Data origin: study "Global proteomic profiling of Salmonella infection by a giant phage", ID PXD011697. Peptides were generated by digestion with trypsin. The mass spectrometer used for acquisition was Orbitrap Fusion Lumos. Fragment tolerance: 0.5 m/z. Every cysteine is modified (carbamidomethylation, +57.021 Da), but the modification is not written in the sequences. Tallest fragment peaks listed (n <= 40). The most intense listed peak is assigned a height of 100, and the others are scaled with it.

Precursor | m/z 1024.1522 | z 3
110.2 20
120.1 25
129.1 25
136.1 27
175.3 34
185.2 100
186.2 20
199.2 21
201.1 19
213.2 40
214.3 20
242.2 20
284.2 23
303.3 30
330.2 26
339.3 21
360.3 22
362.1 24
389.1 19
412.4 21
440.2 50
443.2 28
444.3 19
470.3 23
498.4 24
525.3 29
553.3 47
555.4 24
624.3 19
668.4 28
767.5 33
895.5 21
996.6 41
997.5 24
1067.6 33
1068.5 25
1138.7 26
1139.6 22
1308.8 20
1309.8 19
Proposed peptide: IVDDM(+15.99)FDTM(+15.99)YAEEGIGLAATQVDIHKR
P(correct): 99%
Mass error: -2.5 ppm
Matched intensity: 62%
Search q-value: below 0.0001
Measured neutral mass: 3069.435 Da
Annotated peaks:
110.2	H immonium
120.1	F immonium
136.1	Y immonium
175.3	y1
185.2	a2
213.2	b2
303.3	y2
440.2	y3
443.2	b4
553.3	y4
668.4	y5
767.5	y6
895.5	y7
996.6	y8
997.5	y8+i
1067.6	y9
1068.5	y9+i
1138.7	y10
1139.6	y10+i
1308.8	y12
1309.8	y12+i